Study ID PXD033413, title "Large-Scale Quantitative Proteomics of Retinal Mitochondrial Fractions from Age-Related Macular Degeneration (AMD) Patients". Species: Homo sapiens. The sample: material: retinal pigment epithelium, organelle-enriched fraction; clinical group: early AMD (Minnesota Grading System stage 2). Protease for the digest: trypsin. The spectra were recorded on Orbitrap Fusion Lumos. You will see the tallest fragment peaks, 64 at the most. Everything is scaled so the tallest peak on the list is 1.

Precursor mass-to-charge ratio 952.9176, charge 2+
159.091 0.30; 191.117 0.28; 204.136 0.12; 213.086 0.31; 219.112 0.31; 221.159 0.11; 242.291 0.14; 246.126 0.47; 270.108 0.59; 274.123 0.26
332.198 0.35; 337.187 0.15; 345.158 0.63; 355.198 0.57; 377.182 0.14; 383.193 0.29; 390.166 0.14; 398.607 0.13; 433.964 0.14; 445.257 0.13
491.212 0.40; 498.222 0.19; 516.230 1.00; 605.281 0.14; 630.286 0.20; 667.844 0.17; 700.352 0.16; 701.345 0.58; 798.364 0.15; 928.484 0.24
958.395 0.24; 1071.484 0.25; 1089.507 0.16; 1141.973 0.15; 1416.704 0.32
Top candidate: C[+57.0215]IAVGESDGSIWNPDGID (90%)
Calculated monoisotopic mass: 1903.8258 Da | Backbone bonds with an ion: 5 of 17 | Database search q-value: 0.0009 | Peptide ends: one end was not made by the enzyme | Order not shown by the fragments: C1-I2, V4-E6, S7-I11, W12-N13, P14-D18
Labelled peaks: y(5) = 516.230, b(2) +C[+57.0215]I = 274.123, b(3) +A = 345.158, b(6) +VGE = 630.286, b(11) = 1089.507, y(5)-H2O = 498.222, b(10)-H2O = 958.395, b(11)-H2O = 1071.484, a(2) = 246.126, internal-PDG = 270.108, internal-PDGI = 383.193, Imm-W = 159.091